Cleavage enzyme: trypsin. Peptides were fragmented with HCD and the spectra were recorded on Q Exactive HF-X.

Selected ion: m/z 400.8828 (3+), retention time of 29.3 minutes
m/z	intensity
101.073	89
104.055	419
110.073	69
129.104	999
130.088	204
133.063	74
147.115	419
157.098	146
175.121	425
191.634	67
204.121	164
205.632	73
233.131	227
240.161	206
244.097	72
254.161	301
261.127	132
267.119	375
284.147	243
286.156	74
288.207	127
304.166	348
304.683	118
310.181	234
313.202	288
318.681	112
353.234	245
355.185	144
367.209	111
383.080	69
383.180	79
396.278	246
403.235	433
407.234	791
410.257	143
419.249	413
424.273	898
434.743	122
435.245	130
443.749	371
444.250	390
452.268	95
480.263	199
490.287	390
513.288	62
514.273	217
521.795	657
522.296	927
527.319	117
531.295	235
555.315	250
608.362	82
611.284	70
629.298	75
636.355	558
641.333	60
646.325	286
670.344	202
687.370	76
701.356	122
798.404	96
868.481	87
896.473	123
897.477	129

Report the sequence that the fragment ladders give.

Precursor neutral mass is 1199.627 Da (m/z 400.8828, charge state 3+).

y ladder as read from the C-terminus, with water plus a proton (19.018) as the base:
y1 175.121: +156.103 = R
y2 304.166: +129.045 = E
y3 403.235: +99.069 = V
y4 531.295: +128.060 = Q
y5 646.325: +115.030 = D
Step from the final y ion to the whole peptide (MH+): 554.31 = residues left unassigned

b ladder as read from the N-terminus, with a proton (1.007) as the base:
b? 353.234: +352.227 = residues left unassigned
b? 424.273: +71.039 = A
b? 555.315: +131.042 = M
b? 670.344: +115.029 = D
b? 798.404: +128.060 = Q
b? 897.477: +99.073 = V
Whole peptide (MH+, less water) minus the last b ion: 285.15 = a gap that may be E + R, or V + W (this step gives no order)

What the steps support is {352.227}AMDQVER; they leave the rest open.

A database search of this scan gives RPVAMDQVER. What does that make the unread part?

Gap 352.227 -> RPV (352.222)
The whole peptide comes to 1199.608 Da, against 1199.627 measured.

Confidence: 99%
Annotated peaks: b4 424.273, y3 403.235, y1 175.121, M immonium 104.055, y2 304.166, y5 646.325, b5 555.315, a4 396.278, b3 353.234, y4 531.295, y4-NH3 514.273, b6 670.344, b8 897.477, a5 527.319, b7 798.404, Q immonium 101.073, y5-NH3 629.298, y2-H2O 286.156, y4-H2O 513.288